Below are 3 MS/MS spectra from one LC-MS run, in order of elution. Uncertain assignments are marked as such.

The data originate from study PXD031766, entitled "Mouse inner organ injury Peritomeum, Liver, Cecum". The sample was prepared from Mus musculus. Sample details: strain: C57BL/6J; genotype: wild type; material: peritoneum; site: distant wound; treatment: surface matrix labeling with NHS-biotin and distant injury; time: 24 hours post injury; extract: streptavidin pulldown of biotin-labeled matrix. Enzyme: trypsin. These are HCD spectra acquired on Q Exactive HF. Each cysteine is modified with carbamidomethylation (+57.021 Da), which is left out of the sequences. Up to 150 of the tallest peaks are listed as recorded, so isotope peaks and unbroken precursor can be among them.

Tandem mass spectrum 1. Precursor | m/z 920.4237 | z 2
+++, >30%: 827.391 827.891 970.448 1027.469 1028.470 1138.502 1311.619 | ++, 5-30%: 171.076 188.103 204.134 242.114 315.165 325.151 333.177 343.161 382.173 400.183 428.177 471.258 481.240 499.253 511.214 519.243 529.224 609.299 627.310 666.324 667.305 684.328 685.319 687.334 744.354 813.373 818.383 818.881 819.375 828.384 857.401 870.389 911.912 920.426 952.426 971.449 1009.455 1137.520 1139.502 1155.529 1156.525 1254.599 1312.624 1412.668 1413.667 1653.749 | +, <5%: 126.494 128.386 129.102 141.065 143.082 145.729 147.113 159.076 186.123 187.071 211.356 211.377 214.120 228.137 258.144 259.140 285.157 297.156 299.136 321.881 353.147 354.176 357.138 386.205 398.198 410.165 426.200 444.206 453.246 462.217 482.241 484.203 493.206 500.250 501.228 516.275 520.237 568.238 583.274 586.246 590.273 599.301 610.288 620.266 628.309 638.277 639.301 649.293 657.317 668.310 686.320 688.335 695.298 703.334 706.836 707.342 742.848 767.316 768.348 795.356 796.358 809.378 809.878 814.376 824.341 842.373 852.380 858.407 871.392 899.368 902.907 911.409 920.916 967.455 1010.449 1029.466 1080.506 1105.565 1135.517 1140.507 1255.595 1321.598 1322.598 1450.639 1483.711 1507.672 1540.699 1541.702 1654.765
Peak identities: 147.113 (y1), 204.134 (y2), 333.177 (y3), 462.217 (y4), 519.243 (y5), 590.273 (y6), 687.334 (y7), 744.354 (y8), 857.401 (y9), 970.448 (y10), 1027.469 (y11), 1155.529 (y12), 1254.599 (y13), 1311.619 (y14), 1412.668 (y15), 706.836 (y15(2+)), 1483.711 (y16), 1653.749 (y18), 827.391 (y18(2+)), 187.071 (b2), 357.138 (b4), 428.177 (b5), 529.224 (b6), 586.246 (b7), 685.319 (b8), 813.373 (b9), 870.389 (b10), 1321.598 (b15), 1507.672 (b17), 129.102 (y1-H2O), 186.123 (y2-H2O), 315.165 (y3-H2O), 444.206 (y4-H2O), 501.228 (y5-H2O), 952.426 (y10-H2O), 1009.455 (y11-H2O), 1137.520 (y12-H2O), 1138.502 (y12-NH3), 818.383 (y18-H2O(2+)), 818.881 (y18-NH3(2+)), 410.165 (b5-H2O), 511.214 (b6-H2O), 568.238 (b7-H2O), 667.305 (b8-H2O), 795.356 (b9-H2O), 796.358 (b9-NH3), 852.380 (b10-H2O), 1135.517 (b13-H2O), 159.076 (a2), 400.183 (a5), 657.317 (a8), 911.409 (precursor-H2O(2+)), 920.426 (precursor(2+)), 143.082 (internal P(+15.99)G-CO), 171.076 (internal P(+15.99)G), 242.114 (internal P(+15.99)GA), 258.144 (internal TGV), 285.157 (internal GVQ), 299.136 (internal QGP(+15.99)), 343.161 (internal P(+15.99)GAT), 386.205 (internal TGVQ), 484.203 (internal PAGEE), 499.253 (internal P(+15.99)GATGV), 668.310 (b8-H2O isotope), 686.320 (b8 isotope), 688.335 (y7 isotope), 707.342 (y15(2+) isotope), 814.376 (b9 isotope), 827.891 (y18(2+) isotope), 858.407 (y9 isotope), 871.392 (b10 isotope), 911.912 (precursor-H2O(2+) isotope), 971.449 (y10 isotope), 1028.470 (y11 isotope), 1029.466 (y11 2nd isotope), 1139.502 (y12-NH3 isotope), 1140.507 (y12-NH3 2nd isotope), 1156.525 (y12 isotope), 1255.595 (y13 isotope), 1312.624 (y14 isotope), 1322.598 (b15 isotope), 1413.667 (y15 isotope), 1654.765 (y18 isotope)
Possible peptides:
1) GEP(+15.99)GATGVQGP(+15.99)P(+15.99)GPAGEEGK [moderate]

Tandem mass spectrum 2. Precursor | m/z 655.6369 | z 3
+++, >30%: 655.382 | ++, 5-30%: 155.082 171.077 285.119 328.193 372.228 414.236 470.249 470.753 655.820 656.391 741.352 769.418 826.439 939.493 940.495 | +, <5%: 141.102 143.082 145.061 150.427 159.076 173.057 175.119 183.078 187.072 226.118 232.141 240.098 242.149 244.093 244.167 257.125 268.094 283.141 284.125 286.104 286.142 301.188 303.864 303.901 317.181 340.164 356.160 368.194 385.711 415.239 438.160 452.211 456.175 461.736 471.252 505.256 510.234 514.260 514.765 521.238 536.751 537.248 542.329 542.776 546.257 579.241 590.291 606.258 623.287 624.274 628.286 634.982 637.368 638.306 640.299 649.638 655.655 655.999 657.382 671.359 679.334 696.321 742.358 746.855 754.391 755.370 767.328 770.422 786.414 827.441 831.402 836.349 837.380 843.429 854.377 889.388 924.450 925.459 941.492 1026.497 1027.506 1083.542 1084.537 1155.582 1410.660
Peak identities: 244.167 (y2), 301.188 (y3), 372.228 (y4), 542.329 (y6), 328.193 (y7(2+)), 769.418 (y8), 826.439 (y9), 939.493 (y10), 470.249 (y10(2+)), 1083.542 (y12), 755.370 (y17(2+)), 173.057 (b2), 286.104 (b3), 456.175 (b5), 624.274 (b7), 461.736 (y10-NH3(2+)), 505.256 (y11-NH3(2+)), 746.855 (y17-NH3(2+)), 831.402 (y19-H2O(2+)), 268.094 (b3-H2O), 438.160 (b5-H2O), 606.258 (b7-H2O), 145.061 (a2), 649.638 (precursor-H2O(3+)), 143.082 (internal GP(+15.99)-CO), 155.082 (internal GP), 171.077 (internal GP(+15.99)), 226.118 (internal GPA), 242.149 (internal GIA), 283.141 (internal GPAG), 284.125 (internal GP(+15.99)P(+15.99)), 285.119 (internal P(+15.99)GN), 340.164 (internal PAGN), 510.234 (internal P(+15.99)GPAGN), 470.753 (y10(2+) isotope), 471.252 (y10(2+) 2nd isotope), 770.422 (y8 isotope), 827.441 (y9 isotope), 940.495 (y10 isotope), 941.492 (y10 2nd isotope)
Possible peptides:
1) DGP(+15.99)P(+15.99)GPAGNSGSP(+15.99)GNP(+15.99)GIAGPK [moderate]

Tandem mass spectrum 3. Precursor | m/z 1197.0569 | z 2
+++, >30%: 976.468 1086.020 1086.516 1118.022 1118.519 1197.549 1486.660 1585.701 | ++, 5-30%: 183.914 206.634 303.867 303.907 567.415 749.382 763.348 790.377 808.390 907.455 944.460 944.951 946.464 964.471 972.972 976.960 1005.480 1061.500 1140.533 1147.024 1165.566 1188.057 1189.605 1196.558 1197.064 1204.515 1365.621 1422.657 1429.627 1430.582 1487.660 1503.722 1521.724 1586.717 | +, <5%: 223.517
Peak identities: 763.348 (y7), 1204.515 (y12), 1429.627 (y14), 1486.660 (y15), 1585.701 (y16), 976.468 (y20(2+)), 1061.500 (y22(2+)), 1118.022 (y23(2+)), 808.390 (b9), 907.455 (b10), 964.471 (b11), 1189.605 (b13), 1140.533 (y12-CH4SO), 1422.657 (y15-CH4SO), 1521.724 (y16-CH4SO), 944.460 (y20-CH4SO(2+)), 1086.020 (y23-CH4SO(2+)), 790.377 (b9-H2O), 946.464 (b11-H2O), 1188.057 (precursor-H2O(2+)), 1197.064 (precursor(2+)), 1086.516 (y23-CH4SO(2+) isotope), 1118.519 (y23(2+) isotope), 1487.660 (y15 isotope), 1586.717 (y16 isotope)
Possible peptides:
1) TGP(+15.99)P(+15.99)GPP(+15.99)GVVGPQGPTGETGPM(+15.99)GER [very low]
2) TGP(+15.99)P(+15.99)GPP(+15.99)GVVGPQGPTGETGP(+15.99)MGER [very low]